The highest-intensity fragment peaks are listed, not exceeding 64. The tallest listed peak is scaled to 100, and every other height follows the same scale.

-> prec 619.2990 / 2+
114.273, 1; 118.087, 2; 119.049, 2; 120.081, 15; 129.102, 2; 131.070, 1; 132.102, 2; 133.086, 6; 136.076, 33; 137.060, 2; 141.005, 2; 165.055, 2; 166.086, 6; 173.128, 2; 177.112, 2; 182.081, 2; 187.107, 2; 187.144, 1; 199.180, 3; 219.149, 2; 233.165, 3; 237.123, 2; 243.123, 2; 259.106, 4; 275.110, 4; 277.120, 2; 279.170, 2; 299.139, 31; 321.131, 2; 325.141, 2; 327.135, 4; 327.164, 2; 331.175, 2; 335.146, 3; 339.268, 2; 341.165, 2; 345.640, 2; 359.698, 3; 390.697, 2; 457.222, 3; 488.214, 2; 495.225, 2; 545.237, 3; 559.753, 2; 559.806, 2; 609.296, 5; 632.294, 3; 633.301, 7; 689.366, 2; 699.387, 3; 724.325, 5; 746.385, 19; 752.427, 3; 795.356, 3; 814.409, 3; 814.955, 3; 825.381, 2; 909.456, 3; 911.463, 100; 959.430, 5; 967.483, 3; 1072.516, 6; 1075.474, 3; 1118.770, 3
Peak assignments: 166.086 y(1), 279.170 y(2), 699.387 y(5), 814.409 y(6), 911.463 y(7), 327.135 b(2), 959.430 b(7), 1072.516 b(8), 299.139 a(2), 633.301 internal PDRTY, 746.385 internal PDRTYI, 120.081 imm. F, 136.076 imm. Y
Putative peptide: YYPDRTYIF 0.99
Theoretical neutral mass: 1236.5815 Da
Precursor error: +1.6 ppm
Cleavages seen: 5 of 8
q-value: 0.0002
Observed mass: 1236.583 Da
Order not fixed by the main ion series: R5-Y7

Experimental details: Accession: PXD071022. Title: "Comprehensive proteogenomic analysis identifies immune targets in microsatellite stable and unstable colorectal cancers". The sample is from Homo sapiens. Sample conditions: material: primary tumor tissue (colon); clinical group: gastrointestinal stromal tumor; extract: HLA class I peptides (W6/32 immunoprecipitation). Enzyme: none (no digestion step). The instrument in this experiment was Orbitrap Ascend.